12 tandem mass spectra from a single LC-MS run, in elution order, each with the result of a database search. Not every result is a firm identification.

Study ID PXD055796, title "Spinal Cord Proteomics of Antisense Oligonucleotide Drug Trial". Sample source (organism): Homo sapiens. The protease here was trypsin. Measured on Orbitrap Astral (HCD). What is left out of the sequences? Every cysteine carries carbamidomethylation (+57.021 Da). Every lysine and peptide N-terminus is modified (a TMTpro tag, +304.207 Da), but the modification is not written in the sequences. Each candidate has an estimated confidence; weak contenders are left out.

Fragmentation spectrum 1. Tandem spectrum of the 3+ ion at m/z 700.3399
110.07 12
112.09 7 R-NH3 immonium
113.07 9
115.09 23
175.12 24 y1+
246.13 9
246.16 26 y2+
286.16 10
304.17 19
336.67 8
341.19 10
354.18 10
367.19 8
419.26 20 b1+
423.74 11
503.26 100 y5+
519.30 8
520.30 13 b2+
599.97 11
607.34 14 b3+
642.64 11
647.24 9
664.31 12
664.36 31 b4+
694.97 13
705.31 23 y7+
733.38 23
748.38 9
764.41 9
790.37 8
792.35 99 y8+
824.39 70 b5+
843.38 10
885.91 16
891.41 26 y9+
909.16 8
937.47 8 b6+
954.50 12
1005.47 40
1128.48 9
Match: NTSGCLRN[Deamidated]VSSDGAEAR
Chance of being right: 90%
Matched intensity: 58%

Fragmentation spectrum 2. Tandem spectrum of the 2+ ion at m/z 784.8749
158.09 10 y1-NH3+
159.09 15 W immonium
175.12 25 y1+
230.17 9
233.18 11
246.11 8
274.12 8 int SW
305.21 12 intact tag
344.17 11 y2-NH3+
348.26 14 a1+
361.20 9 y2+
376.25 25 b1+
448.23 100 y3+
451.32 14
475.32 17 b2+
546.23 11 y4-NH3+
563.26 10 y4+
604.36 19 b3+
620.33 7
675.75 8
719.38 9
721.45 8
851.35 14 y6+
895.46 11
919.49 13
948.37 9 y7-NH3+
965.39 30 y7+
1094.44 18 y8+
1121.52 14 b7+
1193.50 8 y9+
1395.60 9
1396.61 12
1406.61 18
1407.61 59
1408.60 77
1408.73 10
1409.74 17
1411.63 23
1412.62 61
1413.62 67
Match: AVENCQDSWR
Chance of being right: 99%
Matched intensity: 46%
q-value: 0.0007
Peptide ends: one end was not made by the enzyme

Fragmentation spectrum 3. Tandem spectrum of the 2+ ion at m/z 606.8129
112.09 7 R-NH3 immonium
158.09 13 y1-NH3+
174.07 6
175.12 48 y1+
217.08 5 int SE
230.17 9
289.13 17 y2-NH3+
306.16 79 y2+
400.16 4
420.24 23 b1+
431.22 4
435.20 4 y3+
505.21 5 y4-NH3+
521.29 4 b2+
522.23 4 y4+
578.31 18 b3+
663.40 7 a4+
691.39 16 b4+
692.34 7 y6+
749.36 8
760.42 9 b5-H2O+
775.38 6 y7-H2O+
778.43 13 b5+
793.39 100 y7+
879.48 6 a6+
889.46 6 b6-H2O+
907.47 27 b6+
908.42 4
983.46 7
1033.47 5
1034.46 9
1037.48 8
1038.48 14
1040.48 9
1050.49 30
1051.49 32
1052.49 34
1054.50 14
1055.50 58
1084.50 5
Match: DTGLSEMR
Chance of being right: 99%
Matched intensity: 62%
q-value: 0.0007
Peptide ends: one end was not made by the enzyme

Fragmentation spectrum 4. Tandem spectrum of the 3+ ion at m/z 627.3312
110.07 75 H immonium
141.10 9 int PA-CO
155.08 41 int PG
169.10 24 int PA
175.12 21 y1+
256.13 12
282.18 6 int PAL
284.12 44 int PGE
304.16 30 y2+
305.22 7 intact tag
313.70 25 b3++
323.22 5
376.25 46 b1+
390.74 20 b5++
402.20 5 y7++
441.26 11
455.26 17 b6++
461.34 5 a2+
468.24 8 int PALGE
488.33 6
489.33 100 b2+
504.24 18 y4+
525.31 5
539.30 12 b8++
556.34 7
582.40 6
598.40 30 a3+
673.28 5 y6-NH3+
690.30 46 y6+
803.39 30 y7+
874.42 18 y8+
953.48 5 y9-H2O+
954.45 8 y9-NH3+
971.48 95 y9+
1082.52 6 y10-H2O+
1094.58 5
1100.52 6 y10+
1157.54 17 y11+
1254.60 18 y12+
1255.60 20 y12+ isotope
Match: ALHPGEPALGEAEER
Chance of being right: 99%
Matched intensity: 94%
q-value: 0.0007
Peptide ends: one end was not made by the enzyme

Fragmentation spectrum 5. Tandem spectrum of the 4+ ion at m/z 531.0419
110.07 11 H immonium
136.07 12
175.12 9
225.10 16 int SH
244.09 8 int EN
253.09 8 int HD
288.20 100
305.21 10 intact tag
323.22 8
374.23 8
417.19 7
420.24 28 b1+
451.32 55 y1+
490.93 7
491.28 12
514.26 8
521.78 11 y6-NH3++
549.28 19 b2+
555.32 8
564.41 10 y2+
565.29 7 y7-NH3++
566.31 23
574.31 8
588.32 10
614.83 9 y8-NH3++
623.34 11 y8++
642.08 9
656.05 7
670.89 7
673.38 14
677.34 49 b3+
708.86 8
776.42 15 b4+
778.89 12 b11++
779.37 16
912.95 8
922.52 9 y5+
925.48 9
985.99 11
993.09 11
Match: DEQVVVSHDENLK picked at isotope +1
Chance of being right: 99%
Matched intensity: 47%
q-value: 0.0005

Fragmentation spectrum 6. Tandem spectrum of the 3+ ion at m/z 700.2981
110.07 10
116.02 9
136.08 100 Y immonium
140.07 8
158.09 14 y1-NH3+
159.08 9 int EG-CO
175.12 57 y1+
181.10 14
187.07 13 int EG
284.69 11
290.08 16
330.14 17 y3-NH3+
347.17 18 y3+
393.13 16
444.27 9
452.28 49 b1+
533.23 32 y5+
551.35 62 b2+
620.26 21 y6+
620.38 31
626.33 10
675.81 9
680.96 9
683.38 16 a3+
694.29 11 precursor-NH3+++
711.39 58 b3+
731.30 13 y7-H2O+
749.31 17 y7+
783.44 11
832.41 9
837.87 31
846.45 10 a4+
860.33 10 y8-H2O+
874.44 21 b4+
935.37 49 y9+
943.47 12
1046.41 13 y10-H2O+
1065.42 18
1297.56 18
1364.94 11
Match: FVCYCEGEESGEGDR picked at isotope +1
Chance of being right: 99%
Matched intensity: 70%
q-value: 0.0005

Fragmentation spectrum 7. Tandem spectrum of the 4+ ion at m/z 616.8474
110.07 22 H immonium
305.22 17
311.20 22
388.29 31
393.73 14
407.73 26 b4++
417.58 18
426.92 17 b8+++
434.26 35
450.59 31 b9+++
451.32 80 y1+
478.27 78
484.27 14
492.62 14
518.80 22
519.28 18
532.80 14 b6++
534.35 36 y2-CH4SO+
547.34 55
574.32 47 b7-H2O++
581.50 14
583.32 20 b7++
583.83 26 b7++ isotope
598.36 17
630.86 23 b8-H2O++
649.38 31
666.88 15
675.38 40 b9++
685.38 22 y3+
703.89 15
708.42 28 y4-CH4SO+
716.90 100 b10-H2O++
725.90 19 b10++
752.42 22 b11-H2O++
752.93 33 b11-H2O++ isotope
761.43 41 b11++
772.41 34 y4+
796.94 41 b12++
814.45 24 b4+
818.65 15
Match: CVIHIHTLATAAVSSM[Oxidation]K picked at isotope +1
Chance of being right: 99%
Matched intensity: 63%
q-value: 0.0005

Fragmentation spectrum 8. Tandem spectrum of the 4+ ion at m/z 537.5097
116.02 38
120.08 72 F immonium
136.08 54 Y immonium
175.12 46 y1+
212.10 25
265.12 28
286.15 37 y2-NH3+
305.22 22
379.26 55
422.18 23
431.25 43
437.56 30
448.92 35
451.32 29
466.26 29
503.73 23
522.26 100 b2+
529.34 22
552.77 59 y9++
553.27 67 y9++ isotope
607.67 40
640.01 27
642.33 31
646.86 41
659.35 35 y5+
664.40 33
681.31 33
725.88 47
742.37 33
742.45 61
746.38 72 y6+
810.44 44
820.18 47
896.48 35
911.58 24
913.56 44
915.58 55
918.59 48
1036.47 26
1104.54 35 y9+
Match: GCVEYEPNFSQEVQR picked at isotope +1
Chance of being right: 85%
Alternative assignments: something else, probability 15%
Matched intensity: 35%
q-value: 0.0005

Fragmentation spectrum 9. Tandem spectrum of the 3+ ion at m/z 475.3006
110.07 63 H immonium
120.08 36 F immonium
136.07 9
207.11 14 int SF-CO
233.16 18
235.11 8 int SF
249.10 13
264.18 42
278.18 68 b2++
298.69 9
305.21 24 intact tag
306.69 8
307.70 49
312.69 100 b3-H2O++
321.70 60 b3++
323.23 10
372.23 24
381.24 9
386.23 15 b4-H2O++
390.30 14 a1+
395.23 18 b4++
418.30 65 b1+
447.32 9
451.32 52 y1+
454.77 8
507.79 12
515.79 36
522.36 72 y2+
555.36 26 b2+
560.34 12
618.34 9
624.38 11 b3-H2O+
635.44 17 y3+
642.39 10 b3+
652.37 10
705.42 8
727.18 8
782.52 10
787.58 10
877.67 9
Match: LHSFLAK
Chance of being right: 99%
Matched intensity: 67%
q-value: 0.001
Peptide ends: one end was not made by the enzyme

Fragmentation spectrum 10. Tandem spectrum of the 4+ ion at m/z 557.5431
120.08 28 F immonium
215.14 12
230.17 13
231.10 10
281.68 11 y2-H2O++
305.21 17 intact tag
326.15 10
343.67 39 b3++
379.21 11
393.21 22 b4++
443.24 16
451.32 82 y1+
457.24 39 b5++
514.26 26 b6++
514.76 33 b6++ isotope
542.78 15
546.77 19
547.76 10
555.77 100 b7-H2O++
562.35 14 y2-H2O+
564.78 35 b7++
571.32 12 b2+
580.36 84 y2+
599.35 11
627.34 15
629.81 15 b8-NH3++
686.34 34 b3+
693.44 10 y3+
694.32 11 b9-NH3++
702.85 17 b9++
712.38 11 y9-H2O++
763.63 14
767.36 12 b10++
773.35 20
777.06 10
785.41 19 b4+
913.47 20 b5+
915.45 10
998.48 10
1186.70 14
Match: EHDVQNTFEELEK picked at isotope +1
Chance of being right: 99%
Matched intensity: 76%
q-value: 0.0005

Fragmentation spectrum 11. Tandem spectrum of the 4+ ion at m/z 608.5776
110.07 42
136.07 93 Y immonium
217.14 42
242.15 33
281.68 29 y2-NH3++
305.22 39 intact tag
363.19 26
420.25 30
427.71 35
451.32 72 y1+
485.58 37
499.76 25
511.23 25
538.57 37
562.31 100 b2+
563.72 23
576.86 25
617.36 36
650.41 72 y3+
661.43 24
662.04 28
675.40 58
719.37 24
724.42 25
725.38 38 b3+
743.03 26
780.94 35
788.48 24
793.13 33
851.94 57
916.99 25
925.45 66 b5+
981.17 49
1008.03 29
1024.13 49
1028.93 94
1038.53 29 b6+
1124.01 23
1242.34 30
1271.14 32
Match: EQYEALQ[Deamidated]EETRVAQK
Chance of being right: 55%
Alternative assignments: EQYEALQEETRVAQ[Deamidated]K, probability 5%; something else, probability 40%

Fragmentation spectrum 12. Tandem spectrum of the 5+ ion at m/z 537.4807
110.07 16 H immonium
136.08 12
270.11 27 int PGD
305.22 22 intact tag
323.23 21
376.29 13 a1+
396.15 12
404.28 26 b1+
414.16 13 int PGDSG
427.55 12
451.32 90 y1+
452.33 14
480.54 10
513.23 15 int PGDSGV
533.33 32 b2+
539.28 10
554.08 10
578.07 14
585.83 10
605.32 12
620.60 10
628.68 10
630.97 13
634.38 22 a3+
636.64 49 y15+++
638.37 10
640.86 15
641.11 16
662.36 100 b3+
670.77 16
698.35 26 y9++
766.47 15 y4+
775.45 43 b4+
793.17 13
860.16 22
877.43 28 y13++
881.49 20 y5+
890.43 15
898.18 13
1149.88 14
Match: VEELPGDSGVEFTHDESVK picked at isotope +1
Chance of being right: 99%
Matched intensity: 65%
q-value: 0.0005